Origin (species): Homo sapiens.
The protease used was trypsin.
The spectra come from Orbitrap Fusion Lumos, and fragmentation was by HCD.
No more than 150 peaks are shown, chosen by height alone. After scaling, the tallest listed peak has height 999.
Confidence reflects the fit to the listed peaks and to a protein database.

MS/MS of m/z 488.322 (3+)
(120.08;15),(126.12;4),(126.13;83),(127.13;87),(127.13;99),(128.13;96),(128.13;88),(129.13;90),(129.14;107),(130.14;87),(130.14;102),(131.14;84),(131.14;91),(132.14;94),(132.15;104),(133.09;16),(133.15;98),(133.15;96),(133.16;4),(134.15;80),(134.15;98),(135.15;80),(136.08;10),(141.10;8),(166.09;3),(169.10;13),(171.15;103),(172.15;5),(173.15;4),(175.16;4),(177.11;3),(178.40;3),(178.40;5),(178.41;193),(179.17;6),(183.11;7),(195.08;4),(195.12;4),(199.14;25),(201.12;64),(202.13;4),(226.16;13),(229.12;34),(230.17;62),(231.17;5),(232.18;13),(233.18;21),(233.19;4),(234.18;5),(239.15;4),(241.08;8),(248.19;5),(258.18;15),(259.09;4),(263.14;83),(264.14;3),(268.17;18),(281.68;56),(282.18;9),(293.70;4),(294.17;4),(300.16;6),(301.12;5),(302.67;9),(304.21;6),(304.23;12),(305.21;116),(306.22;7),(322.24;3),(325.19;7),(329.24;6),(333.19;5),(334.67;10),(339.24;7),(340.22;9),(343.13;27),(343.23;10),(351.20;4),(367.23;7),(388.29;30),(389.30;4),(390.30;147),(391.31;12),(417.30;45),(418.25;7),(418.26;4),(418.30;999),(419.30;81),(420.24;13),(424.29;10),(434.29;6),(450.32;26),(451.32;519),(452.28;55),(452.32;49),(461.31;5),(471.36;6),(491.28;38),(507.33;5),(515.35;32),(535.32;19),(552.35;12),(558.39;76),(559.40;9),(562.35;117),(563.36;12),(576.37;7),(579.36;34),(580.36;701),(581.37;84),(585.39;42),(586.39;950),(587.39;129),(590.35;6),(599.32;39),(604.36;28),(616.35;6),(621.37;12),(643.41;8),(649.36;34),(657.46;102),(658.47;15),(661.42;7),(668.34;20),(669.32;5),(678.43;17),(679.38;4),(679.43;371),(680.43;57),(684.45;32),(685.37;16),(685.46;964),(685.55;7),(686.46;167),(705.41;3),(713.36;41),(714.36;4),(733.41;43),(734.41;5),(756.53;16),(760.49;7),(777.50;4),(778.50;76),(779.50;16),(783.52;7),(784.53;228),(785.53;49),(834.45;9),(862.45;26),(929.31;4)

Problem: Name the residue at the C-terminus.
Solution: Lysine, written K.

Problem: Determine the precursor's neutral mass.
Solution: M = (m/z − 1.00728) × 3 = 1461.944 Da.

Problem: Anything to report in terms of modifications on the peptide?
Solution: Yes, report a TMTpro tag on the N-terminus and a TMTpro tag on K8.

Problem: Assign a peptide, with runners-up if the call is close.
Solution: [TMTpro]-IPAVVVEK[TMTpro] (0.99)

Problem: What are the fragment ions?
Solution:
tag reporter	126.12
tag reporter	126.13
tag reporter	127.13
tag reporter	127.13
tag reporter	128.13
tag reporter	128.13
tag reporter	129.13
tag reporter	129.14
tag reporter	130.14
tag reporter	130.14
tag reporter	131.14
tag reporter	131.14
tag reporter	132.14
tag reporter	132.15
tag reporter	133.15
tag reporter	133.15
tag reporter	133.16
tag reporter	134.15
tag reporter	134.15
tag reporter	135.15
int PA-CO	141.10
int PA	169.10
int VV-CO	171.15
int VV-CO M+1	172.15
int VV	199.14
int VE-CO	201.12
int VE-CO M+1	202.13
y1++	226.16
int VE	229.12
int PAV	268.17
y2-H2O++	281.68
y2-H2O++ M+1	282.18
intact tag	305.21
intact tag M+1	306.22
y3++	340.22
int PAVV	367.23
a1	390.30
a1 M+1	391.31
b1	418.30
b1 M+1	419.30
y1-NH3	434.29
y1	451.32
y1 M+1	452.32
b2	515.35
a3	558.39
a3 M+1	559.40
y2-H2O	562.35
y2-H2O M+1	563.36
y2	580.36
y2 M+1	581.37
b3	586.39
b3 M+1	587.39
a4	657.46
a4 M+1	658.47
y3-H2O	661.42
y3	679.43
y3 M+1	680.43
b4	685.46
b4 M+1	686.46
a5	756.53
y4-H2O	760.49
y4	778.50
y4 M+1	779.50
b5	784.53
b5 M+1	785.53

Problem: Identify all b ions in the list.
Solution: b1, b2, b3, b4 and b5.

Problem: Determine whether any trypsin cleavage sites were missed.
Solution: Missed cleavages: none.